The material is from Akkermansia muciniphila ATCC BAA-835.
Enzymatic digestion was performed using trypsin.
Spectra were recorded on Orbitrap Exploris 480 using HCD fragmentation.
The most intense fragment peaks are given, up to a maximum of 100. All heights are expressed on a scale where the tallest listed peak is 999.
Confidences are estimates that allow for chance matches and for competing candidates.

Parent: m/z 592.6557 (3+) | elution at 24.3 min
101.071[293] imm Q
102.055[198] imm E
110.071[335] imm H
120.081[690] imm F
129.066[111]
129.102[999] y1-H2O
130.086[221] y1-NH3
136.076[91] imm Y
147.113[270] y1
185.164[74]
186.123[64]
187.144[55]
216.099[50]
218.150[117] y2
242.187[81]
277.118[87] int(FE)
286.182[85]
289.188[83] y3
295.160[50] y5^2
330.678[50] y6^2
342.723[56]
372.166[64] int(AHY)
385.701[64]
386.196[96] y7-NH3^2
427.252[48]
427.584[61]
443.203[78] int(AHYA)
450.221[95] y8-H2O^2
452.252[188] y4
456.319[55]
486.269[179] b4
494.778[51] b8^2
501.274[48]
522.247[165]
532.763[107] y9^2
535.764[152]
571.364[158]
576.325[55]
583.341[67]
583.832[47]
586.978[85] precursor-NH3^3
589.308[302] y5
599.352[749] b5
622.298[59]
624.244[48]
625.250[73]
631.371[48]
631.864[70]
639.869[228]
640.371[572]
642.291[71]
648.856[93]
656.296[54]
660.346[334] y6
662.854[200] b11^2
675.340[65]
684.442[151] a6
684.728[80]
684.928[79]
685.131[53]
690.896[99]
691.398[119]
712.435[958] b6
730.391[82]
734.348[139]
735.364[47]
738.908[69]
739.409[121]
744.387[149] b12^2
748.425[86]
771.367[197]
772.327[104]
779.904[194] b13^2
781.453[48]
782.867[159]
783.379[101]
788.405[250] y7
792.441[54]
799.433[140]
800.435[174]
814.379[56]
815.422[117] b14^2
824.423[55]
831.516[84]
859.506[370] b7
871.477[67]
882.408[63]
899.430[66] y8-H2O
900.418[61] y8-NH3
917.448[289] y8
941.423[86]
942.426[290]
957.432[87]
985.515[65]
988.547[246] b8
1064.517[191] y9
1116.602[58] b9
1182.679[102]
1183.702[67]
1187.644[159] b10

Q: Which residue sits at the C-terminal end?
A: It is lysine (K).

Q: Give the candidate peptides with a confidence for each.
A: LRESILFEQAHYAAK (99%)

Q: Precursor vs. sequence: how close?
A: The error is +4.9 ppm relative to the theoretical m/z of 592.6528.

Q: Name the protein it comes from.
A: TPR repeat-containing protein (Amuc_0466, B2UNJ2), residues 496 to 510.

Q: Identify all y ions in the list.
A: y1, y2, y3, y4, y5, y6, y7, y8 and y9.